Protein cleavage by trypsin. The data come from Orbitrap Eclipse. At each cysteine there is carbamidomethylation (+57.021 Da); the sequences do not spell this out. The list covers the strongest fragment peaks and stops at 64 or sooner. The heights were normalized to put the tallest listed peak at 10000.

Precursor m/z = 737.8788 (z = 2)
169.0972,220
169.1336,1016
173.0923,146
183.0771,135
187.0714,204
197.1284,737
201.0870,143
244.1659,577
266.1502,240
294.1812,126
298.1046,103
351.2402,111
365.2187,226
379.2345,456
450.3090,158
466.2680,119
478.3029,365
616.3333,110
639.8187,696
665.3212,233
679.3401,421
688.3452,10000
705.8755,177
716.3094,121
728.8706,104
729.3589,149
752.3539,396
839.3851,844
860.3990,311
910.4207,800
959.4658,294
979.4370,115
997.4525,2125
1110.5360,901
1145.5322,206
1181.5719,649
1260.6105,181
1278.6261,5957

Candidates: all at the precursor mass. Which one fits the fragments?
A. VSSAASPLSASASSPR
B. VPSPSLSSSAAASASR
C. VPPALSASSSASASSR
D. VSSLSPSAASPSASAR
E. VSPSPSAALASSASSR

Answer: C
A count of matched b and y ions gives 1 for A, 4 for B, 14 for C, 1 for D and 2 for E.

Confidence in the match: confident, 99%
Marked peaks: 169.0972 (internal-PA), 169.1336 (a2), 197.1284 (b2), 266.1502 (internal-PPA), 294.1812 (b3), 365.2187 (b4), 379.2345 (internal-PPAL), 450.3090 (a5), 466.2680 (internal-PPALS), 478.3029 (b5), 639.8187 (y14++), 665.3212 (y7), 679.3401 (y15-H2O++), 688.3452 (y15++), 728.8706 (prec-H2O++), 729.3589 (prec-NH3++), 752.3539 (y8), 839.3851 (y9), 910.4207 (y10), 979.4370 (y11-H2O), 997.4525 (y11), 1110.5360 (y12), 1181.5719 (y13), 1260.6105 (y14-H2O), 1278.6261 (y14)
Likely also present: EAEGEVDETGVDPK (2+, m/z 737.83): 201.0870 (b2), 244.1659 (y2), 616.3333 (y6), 860.3990 (y8), 959.4658 (y9), 1145.5322 (y11)